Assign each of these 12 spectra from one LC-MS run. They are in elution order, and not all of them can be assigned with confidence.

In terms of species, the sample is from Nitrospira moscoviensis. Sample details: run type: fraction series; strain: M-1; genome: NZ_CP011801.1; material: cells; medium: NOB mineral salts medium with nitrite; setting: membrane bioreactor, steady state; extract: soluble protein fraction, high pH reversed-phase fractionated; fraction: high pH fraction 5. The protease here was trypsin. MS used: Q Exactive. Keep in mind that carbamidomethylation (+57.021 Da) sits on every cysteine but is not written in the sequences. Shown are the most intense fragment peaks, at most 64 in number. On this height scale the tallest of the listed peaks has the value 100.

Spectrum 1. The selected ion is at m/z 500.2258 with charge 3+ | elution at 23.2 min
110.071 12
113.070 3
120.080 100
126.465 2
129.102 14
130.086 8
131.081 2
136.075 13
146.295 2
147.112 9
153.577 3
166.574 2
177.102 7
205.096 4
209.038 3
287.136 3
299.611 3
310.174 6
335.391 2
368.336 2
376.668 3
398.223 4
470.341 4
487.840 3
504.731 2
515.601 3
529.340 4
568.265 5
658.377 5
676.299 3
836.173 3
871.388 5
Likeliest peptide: FGTGQHTW[+31.9898]AGNYK (0.85); alternatively anything else (0.15)
PTMs: dioxidation on W8 | Theoretical neutral mass: 1497.6637 Da | Precursor mass error: -5.4 ppm | Measured neutral mass: 1497.656 Da | Order not fixed by the main ion series: T3-Q5, T7-N11
Peak annotations: 110.071 is H immonium | 120.080 is F immonium | 129.102 is y1-H2O+ | 130.086 is y1-NH3+ | 136.075 is Y immonium | 147.112 is y1+ | 177.102 is a2+ | 205.096 is b2+ | 310.174 is y2+ | 504.731 is y8++ | 676.299 is y12++ | 871.388 is y7+

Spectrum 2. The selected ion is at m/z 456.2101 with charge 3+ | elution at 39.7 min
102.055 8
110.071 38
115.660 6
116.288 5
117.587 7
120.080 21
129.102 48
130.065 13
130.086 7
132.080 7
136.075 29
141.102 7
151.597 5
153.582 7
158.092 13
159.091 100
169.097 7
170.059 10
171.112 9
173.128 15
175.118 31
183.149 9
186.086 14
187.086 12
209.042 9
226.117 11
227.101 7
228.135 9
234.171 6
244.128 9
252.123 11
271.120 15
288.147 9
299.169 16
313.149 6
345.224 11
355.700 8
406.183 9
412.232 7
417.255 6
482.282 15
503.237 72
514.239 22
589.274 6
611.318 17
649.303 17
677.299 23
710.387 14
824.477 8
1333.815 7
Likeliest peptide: MRPEYWPACR with an M+1 precursor (0.99)
PTMs: only the fixed ones | Theoretical neutral mass: 1364.6118 Da | Protein's organism: Nitrospira moscoviensis | Measured neutral mass: 1365.608 Da (M+1 peak) | Order not fixed by the main ion series: M1-R2, P3-E4, A8-C9
Peak annotations: 102.055 is E immonium | 136.075 is Y immonium | 141.102 is internal PA-CO | 158.092 is y1-NH3+ | 159.091 is W immonium | 169.097 is internal PA | 175.118 is y1+ | 227.101 is internal PE | 252.123 is y4++ | 271.120 is b2-NH3+ | 288.147 is b2+ | 406.183 is y3+ | 503.237 is y4+ | 514.239 is b4+ | 649.303 is a5+ | 677.299 is b5+

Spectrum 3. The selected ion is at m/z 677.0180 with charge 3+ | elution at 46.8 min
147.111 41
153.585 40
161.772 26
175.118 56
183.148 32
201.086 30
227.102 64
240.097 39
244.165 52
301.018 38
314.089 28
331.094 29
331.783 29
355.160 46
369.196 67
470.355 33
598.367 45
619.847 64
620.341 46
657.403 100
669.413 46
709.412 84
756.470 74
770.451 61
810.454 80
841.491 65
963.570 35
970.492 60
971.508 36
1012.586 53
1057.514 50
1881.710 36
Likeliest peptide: RQLTVATAESCTGGLIGHR with an M+2 precursor (0.99)
PTMs: only the fixed ones | Theoretical neutral mass: 2026.0378 Da | Protein's organism: Nitrospira moscoviensis | Measured neutral mass: 2028.032 Da (M+2 peak) | Order not fixed by the main ion series: R1-V5, G13-I16, G17-H18
Peak annotations: 175.118 is y1+ | 369.196 is y3+ | 598.367 is b5+ | 669.413 is b6+ | 709.412 is y7+ | 770.451 is b7+ | 810.454 is y8+ | 841.491 is b8+ | 970.492 is y9+ | 1057.514 is y10+

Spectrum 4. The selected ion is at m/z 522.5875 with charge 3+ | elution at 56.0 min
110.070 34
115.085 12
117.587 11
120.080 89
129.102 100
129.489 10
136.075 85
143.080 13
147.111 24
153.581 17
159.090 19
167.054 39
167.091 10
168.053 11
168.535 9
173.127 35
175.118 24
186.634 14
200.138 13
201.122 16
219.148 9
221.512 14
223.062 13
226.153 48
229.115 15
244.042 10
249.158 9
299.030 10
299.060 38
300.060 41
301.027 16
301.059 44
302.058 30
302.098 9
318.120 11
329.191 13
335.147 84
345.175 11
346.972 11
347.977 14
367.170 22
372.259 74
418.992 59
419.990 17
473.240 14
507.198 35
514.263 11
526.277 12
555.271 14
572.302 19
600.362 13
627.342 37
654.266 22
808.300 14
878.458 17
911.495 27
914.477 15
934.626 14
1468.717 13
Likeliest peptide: LDRLELGNFGDCR with an M+1 precursor (0.99)
PTMs: only the fixed ones | Theoretical neutral mass: 1563.7464 Da | Protein's organism: Nitrospira moscoviensis | Measured neutral mass: 1564.741 Da (M+1 peak) | Order not fixed by the main ion series: L1-D2, R3-E5, L6-N8, G10-D11
Peak annotations: 120.080 is F immonium | 175.118 is y1+ | 201.122 is a2+ | 229.115 is b2+ | 318.120 is y2-NH3+ | 335.147 is y2+ | 507.198 is y4+ | 627.342 is b5+ | 654.266 is y5+ | 808.300 is y7-NH3+ | 911.495 is b8+

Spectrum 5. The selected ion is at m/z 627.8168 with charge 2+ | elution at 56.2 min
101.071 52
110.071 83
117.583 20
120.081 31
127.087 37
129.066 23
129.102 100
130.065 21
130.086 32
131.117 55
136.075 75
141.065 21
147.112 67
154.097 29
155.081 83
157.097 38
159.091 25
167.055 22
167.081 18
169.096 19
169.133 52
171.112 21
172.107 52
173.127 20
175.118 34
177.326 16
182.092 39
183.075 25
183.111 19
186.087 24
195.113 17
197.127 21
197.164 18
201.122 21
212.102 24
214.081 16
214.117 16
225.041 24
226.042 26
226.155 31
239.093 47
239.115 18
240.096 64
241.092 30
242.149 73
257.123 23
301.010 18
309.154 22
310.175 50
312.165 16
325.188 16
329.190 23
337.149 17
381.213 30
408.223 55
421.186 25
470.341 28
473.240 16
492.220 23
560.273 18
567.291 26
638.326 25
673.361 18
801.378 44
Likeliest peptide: QAGPVYAWAYK with an M+1 precursor (0.99)
PTMs: none | Theoretical neutral mass: 1252.6241 Da | Protein's organism: Nitrospira moscoviensis | Measured neutral mass: 1253.619 Da (M+1 peak) | Order not fixed by the main ion series: Q1-G3, P4-Y6
Peak annotations: 101.071 is a1+ | 129.102 is y1-H2O+ | 130.086 is y1-NH3+ | 136.075 is Y immonium | 147.112 is y1+ | 159.091 is W immonium | 172.107 is a2+ | 182.092 is b2-H2O+ | 183.075 is b2-NH3+ | 239.115 is b3-H2O+ | 240.096 is b3-NH3+ | 257.123 is b3+ | 310.175 is y2+ | 325.188 is internal AGPV | 337.149 is b4-NH3+ | 381.213 is y3+ | 421.186 is internal YAW | 492.220 is internal YAWA | 567.291 is y4+ | 638.326 is y5+

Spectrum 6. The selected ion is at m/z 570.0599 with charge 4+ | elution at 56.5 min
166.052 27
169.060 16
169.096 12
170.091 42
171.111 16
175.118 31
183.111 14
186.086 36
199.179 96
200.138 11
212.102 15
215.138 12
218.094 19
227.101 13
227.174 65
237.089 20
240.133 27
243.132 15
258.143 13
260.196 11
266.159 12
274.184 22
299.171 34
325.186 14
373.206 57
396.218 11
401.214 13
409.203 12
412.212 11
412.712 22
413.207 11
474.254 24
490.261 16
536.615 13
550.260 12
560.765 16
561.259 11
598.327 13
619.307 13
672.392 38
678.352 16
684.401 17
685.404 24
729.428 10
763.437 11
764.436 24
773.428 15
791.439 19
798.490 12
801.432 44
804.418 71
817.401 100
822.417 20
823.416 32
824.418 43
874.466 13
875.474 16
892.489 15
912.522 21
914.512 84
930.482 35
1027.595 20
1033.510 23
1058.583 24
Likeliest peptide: IGQVSALPSDLHKIPTESEVR with an M+1 precursor (0.99)
PTMs: none | Theoretical neutral mass: 2275.2172 Da | Protein's organism: Nitrospira moscoviensis | Measured neutral mass: 2276.210 Da (M+1 peak) | Order not fixed by the main ion series: I1-G2, V4-L7, P8-L11, P15-T16, S18-E19
Peak annotations: 171.111 is b2+ | 175.118 is y1+ | 240.133 is internal VSA-H2O | 258.143 is internal VSA | 274.184 is y2+ | 299.171 is b3+ | 409.203 is y7++ | 490.261 is y4+ | 536.615 is y14+++ | 550.260 is internal PSDLH | 598.327 is y10++ | 619.307 is y5+ | 678.352 is internal PSDLHK | 804.418 is y14++ | 817.401 is y7+ | 930.482 is y8+ | 1058.583 is y9+

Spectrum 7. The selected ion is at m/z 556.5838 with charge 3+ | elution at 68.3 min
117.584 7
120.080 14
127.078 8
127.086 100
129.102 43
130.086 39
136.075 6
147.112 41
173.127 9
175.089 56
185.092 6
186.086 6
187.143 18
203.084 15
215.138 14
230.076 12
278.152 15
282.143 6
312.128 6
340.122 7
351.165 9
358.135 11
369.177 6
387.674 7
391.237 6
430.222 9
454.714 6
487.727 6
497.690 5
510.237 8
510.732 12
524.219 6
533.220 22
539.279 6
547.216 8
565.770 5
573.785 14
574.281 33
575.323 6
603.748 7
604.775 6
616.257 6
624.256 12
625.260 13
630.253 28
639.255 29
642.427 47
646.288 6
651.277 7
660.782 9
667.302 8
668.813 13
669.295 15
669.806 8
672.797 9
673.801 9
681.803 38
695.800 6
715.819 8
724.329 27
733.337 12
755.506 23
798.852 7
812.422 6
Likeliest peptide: AMEGDQGPLGVPSIMK + a calcium ion in place of two protons (+37.947 Da) (site open) (0.40); alternatively anything else (0.60)
Measured neutral mass: 1666.730 Da
Peak annotations: 129.102 is y1-H2O+ | 130.086 is y1-NH3+ | 147.112 is y1+ | 175.089 is a2+ | 203.084 is b2+ | 278.152 is y2+ | 391.237 is y3+ | 575.323 is y5+ | 668.813 is y13++ | 724.329 is y14-H2O++ | 733.337 is y14++ | 798.852 is y15++

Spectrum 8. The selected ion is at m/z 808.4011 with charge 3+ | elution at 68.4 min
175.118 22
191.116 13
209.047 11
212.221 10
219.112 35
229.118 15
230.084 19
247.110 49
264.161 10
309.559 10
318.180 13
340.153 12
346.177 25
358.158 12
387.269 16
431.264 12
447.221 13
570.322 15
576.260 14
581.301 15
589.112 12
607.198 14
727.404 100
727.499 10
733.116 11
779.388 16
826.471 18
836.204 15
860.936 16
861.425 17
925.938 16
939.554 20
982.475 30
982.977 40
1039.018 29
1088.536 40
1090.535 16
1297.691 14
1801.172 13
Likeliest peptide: VM[+15.9949]VINEYQVNLGDESGRDLVR with an M+1 precursor (0.90)
PTMs: oxidation on M2 | Theoretical neutral mass: 2421.1958 Da | Protein's organism: Nitrospira moscoviensis | Measured neutral mass: 2422.181 Da (M+1 peak) | Order not fixed by the main ion series: V1-M2, N5-E6, Q8-D18, L19-V20
Peak annotations: 175.118 is y1+ | 219.112 is a2+ | 247.110 is b2+ | 318.180 is a3+ | 346.177 is b3+ | 387.269 is y3+ | 779.388 is y14++ | 860.936 is y15++ | 982.475 is y17++ | 982.977 is y17++ iso1 | 1039.018 is y18++ | 1088.536 is y19++

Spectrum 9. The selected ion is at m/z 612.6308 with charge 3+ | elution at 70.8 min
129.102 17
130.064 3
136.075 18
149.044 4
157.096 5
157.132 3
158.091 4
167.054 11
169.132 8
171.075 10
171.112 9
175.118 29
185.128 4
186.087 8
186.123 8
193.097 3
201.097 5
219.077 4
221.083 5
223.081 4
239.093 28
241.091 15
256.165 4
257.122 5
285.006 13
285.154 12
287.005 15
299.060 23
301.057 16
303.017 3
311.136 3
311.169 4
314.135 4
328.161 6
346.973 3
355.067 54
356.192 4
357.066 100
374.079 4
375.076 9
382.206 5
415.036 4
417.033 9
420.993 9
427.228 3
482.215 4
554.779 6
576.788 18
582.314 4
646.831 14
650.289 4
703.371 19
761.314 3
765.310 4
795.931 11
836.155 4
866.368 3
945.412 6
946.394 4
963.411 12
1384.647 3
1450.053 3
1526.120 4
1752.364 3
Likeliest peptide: VGQAAIGYIPTDQEW[+31.9898]R (0.85); alternatively anything else (0.15)
PTMs: dioxidation on W15 | Theoretical neutral mass: 1834.8850 Da | Precursor mass error: -7.8 ppm | Measured neutral mass: 1834.871 Da | Order not fixed by the main ion series: V1-G2, I6-I9, Q13-W15
Peak annotations: 129.102 is a2+ | 136.075 is Y immonium | 157.096 is b2+ | 158.091 is y1-NH3+ | 175.118 is y1+ | 256.165 is internal AAI | 257.122 is internal GQA | 285.154 is b3+ | 314.135 is internal PTD | 328.161 is internal GQAA | 356.192 is b4+ | 427.228 is b5+ | 482.215 is y7++ | 650.289 is y4+ | 765.310 is y5+ | 866.368 is y6+ | 945.412 is y7-H2O+ | 946.394 is y7-NH3+ | 963.411 is y7+

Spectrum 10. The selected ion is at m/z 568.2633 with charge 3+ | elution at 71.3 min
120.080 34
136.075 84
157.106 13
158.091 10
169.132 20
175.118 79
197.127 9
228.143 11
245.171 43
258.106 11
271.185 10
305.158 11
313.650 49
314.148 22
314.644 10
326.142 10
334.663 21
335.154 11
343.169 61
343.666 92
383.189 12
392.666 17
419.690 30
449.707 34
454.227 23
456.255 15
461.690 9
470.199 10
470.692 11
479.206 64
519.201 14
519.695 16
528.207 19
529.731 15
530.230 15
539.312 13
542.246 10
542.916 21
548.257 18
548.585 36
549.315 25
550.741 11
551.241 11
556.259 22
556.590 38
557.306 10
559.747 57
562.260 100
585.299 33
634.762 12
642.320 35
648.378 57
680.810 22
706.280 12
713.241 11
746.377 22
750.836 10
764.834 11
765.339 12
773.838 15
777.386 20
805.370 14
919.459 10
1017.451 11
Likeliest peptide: RADIEGYPDVGGLFR + a calcium ion in place of two protons (+37.947 Da) (site open) (0.90)
Protein's organism: Nitrospira moscoviensis | Measured neutral mass: 1701.768 Da
Peak annotations: 120.080 is F immonium | 136.075 is Y immonium | 157.106 is y1-H2O+ | 158.091 is y1-NH3+ | 175.118 is y1+ | 228.143 is b2+ | 305.158 is y2-NH3+ | 326.142 is b3-NH3+ | 343.169 is b3+ | 392.666 is y7-NH3++ | 449.707 is y8++ | 456.255 is b4+ | 519.201 is b9-H2O++ | 519.695 is b9-NH3++ | 528.207 is b9++ | 549.315 is y5+ | 550.741 is y10-H2O++ | 551.241 is y10-NH3++ | 559.747 is y10++ | 562.260 is precursor-H2O+++ | 585.299 is b5+ | 634.762 is b12++ | 642.320 is b6+ | 648.378 is y6+ | 680.810 is y12++ | 764.834 is b14++ | 765.339 is y14-NH3++ | 773.838 is y14++ | 777.386 is a7+ | 805.370 is b7+

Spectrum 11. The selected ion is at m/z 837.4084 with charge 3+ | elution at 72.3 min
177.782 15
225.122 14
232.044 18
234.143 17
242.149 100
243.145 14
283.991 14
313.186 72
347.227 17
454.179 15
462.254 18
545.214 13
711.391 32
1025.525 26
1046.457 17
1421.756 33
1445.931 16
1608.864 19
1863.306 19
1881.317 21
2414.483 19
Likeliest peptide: LQALN[+0.9840]GDGGM[+15.9949]DPSLVNAGHALDLSK (0.85); alternatively anything else (0.15)
PTMs: deamidation on N5 and oxidation on M10 | Theoretical neutral mass: 2509.2119 Da | Precursor mass error: -3.4 ppm | Protein's organism: Nitrospira moscoviensis | Measured neutral mass: 2509.203 Da | Order not fixed by the main ion series: L1-Q2, L4-D11, P12-V15, N16-L21, S24-K25
Peak annotations: 225.122 is b2-NH3+ | 234.143 is y2+ | 242.149 is b2+ | 313.186 is b3+ | 347.227 is y3+ | 462.254 is y4+ | 711.391 is y14++ | 1025.525 is y10+ | 1421.756 is y14+

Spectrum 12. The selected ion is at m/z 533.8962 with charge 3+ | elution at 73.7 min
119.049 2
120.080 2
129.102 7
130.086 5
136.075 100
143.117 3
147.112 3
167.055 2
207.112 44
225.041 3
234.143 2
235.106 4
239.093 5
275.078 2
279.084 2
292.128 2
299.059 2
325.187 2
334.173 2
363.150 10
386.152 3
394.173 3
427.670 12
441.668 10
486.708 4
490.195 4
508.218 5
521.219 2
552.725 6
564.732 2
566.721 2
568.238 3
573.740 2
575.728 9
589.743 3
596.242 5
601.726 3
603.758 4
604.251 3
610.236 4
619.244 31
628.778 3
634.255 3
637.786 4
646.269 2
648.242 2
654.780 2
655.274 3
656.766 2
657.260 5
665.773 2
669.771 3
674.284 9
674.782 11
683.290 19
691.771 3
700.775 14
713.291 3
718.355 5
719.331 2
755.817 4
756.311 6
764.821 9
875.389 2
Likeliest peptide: AYGLYFEPLNCSK with a calcium ion in place of two protons (+37.947 Da); the site is not settled (0.90)
Protein's organism: Nitrospira moscoviensis | Measured neutral mass: 1598.667 Da
Peak annotations: 120.080 is F immonium | 129.102 is y1-H2O+ | 130.086 is y1-NH3+ | 136.075 is Y immonium | 147.112 is y1+ | 207.112 is a2+ | 234.143 is y2+ | 235.106 is b2+ | 275.078 is internal NC | 292.128 is b3+ | 325.187 is internal PLN | 334.173 is internal YGL | 394.173 is y3+ | 508.218 is y4+ | 646.269 is y10-NH3++ | 654.780 is y10++ | 674.284 is y11-H2O++ | 674.782 is y11-NH3++ | 683.290 is y11++ | 718.355 is y6+ | 755.817 is y12-H2O++ | 756.311 is y12-NH3++ | 764.821 is y12++